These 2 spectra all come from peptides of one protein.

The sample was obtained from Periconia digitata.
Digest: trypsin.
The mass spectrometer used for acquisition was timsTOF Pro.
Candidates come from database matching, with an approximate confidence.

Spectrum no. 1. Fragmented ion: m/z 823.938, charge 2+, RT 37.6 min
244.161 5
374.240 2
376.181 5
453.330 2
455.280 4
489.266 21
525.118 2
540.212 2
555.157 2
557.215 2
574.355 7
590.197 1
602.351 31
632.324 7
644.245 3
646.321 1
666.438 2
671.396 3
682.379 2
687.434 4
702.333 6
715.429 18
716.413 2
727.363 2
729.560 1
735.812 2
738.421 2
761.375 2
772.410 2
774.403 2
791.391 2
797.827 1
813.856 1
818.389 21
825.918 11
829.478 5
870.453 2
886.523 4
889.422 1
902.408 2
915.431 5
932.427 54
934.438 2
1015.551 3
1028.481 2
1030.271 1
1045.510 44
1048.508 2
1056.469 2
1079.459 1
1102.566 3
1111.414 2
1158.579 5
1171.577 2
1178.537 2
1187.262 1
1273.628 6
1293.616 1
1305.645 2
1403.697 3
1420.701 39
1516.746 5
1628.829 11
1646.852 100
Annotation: y2 +PK (244.161), y6 (632.324), y7 +E (761.375), y8 +G (818.389), y9 +N (932.427), y10 +I (1045.510), y11 +L (1158.579), y12 +D (1273.628), y13 +F (1420.701), b3 +LIF (374.240), b4 +D (489.266), b5 +L (602.351), b6 +I (715.429), b7 +N (829.478), b9 +GE (1015.551), b10 +S (1102.566), b13 +SDV (1403.697), y10-17 (1028.481), y13-17^2 (702.333), y14-17 (1516.746), b11-18 (1171.577), a5 (574.355), precursor (1646.852)
Putative peptide: LIFDLINGESSDVPK [fairly confident, 90%]

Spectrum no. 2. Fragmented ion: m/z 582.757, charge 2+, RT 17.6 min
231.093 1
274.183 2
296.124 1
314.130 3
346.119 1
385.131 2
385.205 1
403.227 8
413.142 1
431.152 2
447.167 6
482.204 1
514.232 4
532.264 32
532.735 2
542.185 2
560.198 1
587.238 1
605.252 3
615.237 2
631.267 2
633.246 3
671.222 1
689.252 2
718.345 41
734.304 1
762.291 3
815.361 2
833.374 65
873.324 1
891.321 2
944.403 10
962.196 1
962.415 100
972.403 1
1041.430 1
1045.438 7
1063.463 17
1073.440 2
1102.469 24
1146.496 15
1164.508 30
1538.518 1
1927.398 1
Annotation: y2 +VR (274.183), y3 +E (403.227), y4 +E (532.264), y5 +W (718.345), y6 +D (833.374), y7 +E (962.415), y8 +T (1063.463), b4 (447.167), b5 +W (633.246), b6 +E (762.291), b7 +E (891.321), y6-18 (815.361), y7-18 (944.403), y8-18 (1045.438), b3-18 (314.130), b5-18 (615.237), b7-18 (873.324), b8-18 (972.403), a5 (605.252), precursor (1164.508), internal-TED (346.119), internal-EDW-18 (413.142), internal-EDW (431.152), internal-EDWE (560.198)
Putative peptide: TTEDWEEVR [confident, 99%]

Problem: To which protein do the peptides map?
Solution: Endocytosis protein 3 (PDIGIT_LOCUS7117, A0A9W4UGW1).

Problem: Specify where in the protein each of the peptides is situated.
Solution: LIFDLINGESSDVPK (73-87), TTEDWEEVR (287-295).

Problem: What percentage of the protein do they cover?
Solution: 24 of 401 residues; coverage 6%.